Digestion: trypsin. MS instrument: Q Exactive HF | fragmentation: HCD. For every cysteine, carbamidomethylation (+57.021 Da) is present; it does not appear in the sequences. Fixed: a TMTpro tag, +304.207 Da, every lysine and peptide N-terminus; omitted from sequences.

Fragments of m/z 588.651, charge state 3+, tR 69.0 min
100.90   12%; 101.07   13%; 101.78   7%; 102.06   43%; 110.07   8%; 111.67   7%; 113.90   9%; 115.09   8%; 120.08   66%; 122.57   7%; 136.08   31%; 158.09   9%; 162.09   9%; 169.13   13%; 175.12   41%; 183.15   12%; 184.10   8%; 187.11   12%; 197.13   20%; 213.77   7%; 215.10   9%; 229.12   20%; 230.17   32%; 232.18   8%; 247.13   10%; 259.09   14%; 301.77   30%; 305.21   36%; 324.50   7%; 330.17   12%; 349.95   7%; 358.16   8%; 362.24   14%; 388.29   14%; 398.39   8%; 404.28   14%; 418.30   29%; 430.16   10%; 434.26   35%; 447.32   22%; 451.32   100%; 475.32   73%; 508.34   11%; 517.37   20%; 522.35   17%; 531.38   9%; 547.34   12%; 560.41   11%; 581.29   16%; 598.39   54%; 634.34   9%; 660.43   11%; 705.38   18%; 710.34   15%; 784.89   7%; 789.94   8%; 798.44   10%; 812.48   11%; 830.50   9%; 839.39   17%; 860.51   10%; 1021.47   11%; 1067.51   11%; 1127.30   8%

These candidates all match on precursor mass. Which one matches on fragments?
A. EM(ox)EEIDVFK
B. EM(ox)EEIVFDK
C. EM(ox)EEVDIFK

A, i.e. EM(ox)EEIDVFK. Matched b and y ions by option: 8 for A, 6 for B and 6 for C.

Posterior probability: 99%
Peak labels: 451.32 (y1) | 598.39 (y2) | 812.48 (y4) | 434.26 (b1) | 581.29 (b2) | 710.34 (b3) | 839.39 (b4) | 1067.51 (b6) | 358.16 (internal-EID) | 102.06 (imm E) | 120.08 (imm F) | 305.21 (tag ion)